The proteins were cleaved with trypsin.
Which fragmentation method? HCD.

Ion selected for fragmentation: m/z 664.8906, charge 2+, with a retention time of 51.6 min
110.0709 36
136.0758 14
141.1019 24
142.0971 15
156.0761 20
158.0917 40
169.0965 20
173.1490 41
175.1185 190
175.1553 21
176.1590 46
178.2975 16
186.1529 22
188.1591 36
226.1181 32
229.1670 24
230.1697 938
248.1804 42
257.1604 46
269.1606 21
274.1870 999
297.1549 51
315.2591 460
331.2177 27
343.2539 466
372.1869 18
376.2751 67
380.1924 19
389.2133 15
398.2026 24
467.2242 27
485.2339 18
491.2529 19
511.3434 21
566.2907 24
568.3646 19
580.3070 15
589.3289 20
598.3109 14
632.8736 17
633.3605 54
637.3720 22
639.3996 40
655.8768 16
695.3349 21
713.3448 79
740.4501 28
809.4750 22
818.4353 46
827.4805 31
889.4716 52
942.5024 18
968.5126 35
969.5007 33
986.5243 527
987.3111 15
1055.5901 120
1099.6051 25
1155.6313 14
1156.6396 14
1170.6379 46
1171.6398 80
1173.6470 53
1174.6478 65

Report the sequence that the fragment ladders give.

Precursor m/z 664.8906, charge 2+, neutral mass 1327.767 Da.

y ions in order from the C-terminus, measured from water plus a proton (19.018):
y1 175.1185: +156.1007 = R
y2 274.1870: +99.0685 = V
y3 389.2133: +115.0263 = D
y5 589.3289: +200.1156 = a gap that may be L/I + S, or T + V (this step gives no order)
y 818.4353: +229.1064 = a gap that may be Q + T (this step gives no order)
y 889.4716: +71.0363 = A
y 986.5243: +97.0527 = P
MH+ minus the last y ion: 342.25 = L/I with the terminal +229.16

Series: b; read from: N-terminus; start: a proton (1.007):
b1 343.2539: +342.2466 = L/I with the terminal +229.16
b3 511.3434: +168.0895 = a gap that may be A + P (this step gives no order)
b4 568.3646: +57.0212 = G
b5 639.3996: +71.0350 = A
b6 740.4501: +101.0505 = T
b7 827.4805: +87.0304 = S
b9 1055.5901: +228.1096 = a gap that may be D + L/I, or E + V, or M + P (this step gives no order)
The whole peptide (MH+ - H2O) lies 255.17 above the last b ion, matching a gap that may be R + V (this step gives no order)

The complement of y 389.2133 lies 113.09 from b 827.4805: L/I

For the matched peptide, (+229.16)-IPAGATSIDVR, the calculated mass is 1327.766 Da. The steps do not tell L from I, so the letters chosen there are not shown by the ladders.

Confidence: near certain, 99%
Peak identities: PA-CO internal at 141.1019, y1-NH3 at 158.0917, PA internal at 169.0965, y1 at 175.1185, PAG internal at 226.1181, whole tag at 230.1697, y2-NH3 at 257.1604, y2 at 274.1870, PAGA internal at 297.1549, a1 at 315.2591, b1 at 343.2539, y3-NH3 at 372.1869, y3 at 389.2133, PAGAT internal at 398.2026, PAGATS internal at 485.2339, b3 at 511.3434, b4 at 568.3646, y5 at 589.3289, b5 at 639.3996, b6 at 740.4501, b7-H2O at 809.4750, y8 at 818.4353, b7 at 827.4805, y9 at 889.4716, y10-H2O at 968.5126, y10-NH3 at 969.5007, y10 at 986.5243, b9 at 1055.5901